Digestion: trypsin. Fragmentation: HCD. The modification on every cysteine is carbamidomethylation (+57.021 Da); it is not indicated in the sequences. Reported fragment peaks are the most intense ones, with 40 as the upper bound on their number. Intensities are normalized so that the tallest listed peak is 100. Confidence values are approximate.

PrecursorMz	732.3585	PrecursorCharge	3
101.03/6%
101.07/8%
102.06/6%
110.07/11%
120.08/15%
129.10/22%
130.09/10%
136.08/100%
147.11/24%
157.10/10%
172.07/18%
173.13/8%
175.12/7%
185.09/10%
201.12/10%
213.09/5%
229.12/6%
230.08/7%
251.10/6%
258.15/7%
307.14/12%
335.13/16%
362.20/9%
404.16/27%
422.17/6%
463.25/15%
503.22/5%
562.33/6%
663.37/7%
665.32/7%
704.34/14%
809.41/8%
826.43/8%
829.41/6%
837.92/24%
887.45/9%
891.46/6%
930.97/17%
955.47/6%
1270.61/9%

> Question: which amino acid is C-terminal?
It is lysine (K).

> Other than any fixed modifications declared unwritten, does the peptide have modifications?
Yes. What should be reported: carbamylation on the N-terminus.

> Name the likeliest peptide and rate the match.
[Carbamyl]-GAYSVGPLHSDLEYTVTSQK
Confidence in the match: 99%

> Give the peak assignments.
{"y1": 147.11, "y3": 362.20, "y4": 463.25, "y6": 663.37, "y7": 826.43, "y8": 955.47, "y11": 1270.61, "y12^2+": 704.34, "y14^2+": 809.41, "y15^2+": 837.92, "y16^2+": 887.45, "y17^2+": 930.97, "b1": 101.03, "b2": 172.07, "b3": 335.13, "b4": 422.17, "y1-H2O": 129.10, "y1-NH3": 130.09, "y2-NH3": 258.15, "y15-NH3^2+": 829.41, "b4-H2O": 404.16, "b5-H2O": 503.22, "a3": 307.14, "int(VG)": 157.10, "int(TV-CO)": 173.13, "int(TV)": 201.12, "int(DL)": 229.12, "int(YS)": 251.10, "immonium Q": 101.07, "immonium E": 102.06, "immonium H": 110.07, "immonium Y": 136.08}